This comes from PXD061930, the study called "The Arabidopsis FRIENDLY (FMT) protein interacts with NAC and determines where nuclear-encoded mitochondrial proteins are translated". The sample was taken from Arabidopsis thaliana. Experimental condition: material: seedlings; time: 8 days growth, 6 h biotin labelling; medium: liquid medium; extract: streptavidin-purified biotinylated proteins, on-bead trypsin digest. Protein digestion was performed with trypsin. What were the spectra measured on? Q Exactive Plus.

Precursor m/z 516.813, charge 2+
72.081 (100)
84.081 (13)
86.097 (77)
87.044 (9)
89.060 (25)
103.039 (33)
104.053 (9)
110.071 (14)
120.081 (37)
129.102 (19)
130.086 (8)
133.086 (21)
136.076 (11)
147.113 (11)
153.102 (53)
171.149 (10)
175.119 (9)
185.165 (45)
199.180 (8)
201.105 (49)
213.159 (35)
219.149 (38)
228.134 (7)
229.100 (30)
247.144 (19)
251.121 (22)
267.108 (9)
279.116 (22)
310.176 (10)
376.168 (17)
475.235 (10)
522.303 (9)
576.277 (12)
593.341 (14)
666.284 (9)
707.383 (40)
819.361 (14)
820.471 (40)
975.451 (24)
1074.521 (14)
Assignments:
| m/z | ion |
|---|---|
| 175.119 | y1 |
| 522.303 | y4 |
| 593.341 | y5 |
| 707.383 | y6 |
| 820.471 | y7 |
| 213.159 | b2 |
| 185.165 | a2 |
| 228.134 | internal IN |
| 72.081 | immonium V |
| 86.097 | immonium L/I |
| 120.081 | immonium F |
Interpretation: VLINAFTVR, high
Elemental formula: C48H81N13O12; Calculated monoisotopic mass: 1031.6128 Da; Bond coverage: 5 of 8; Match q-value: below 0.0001; Residues the ladder does not order: V1-L2, F6-V8